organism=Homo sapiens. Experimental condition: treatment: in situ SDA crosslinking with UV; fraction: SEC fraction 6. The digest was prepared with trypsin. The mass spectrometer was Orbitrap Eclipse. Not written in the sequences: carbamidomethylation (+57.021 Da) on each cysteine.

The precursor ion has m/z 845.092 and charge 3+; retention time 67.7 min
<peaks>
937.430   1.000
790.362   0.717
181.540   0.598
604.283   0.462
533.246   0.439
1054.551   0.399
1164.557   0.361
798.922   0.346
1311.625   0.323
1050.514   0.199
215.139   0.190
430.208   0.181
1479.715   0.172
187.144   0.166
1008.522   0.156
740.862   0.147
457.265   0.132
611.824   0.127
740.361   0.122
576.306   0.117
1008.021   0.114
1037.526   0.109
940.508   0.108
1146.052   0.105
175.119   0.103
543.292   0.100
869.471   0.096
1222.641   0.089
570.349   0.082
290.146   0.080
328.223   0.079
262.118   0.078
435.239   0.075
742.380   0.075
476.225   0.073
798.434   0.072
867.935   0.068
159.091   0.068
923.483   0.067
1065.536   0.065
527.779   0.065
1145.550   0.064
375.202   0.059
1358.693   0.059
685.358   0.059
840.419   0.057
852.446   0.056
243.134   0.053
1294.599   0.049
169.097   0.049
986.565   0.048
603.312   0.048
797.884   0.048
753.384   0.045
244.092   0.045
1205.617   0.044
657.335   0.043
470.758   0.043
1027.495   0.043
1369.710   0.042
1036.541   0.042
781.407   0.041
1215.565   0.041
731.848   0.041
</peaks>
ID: (pyro)-QDFLPWKSLASIVQFYYMWK
Probability correct: 60%
Measured neutral mass: 2532.254 Da
Peak assignments: y5+ (790.362) | y6+ (937.430) | y7++ (533.246) | y8+ (1164.557) | b12+ (1369.710) | b12++ (685.358) | b14++ (798.922) | b10-H2O++ (576.306) | internal-VQF (375.202) | W immonium (159.091)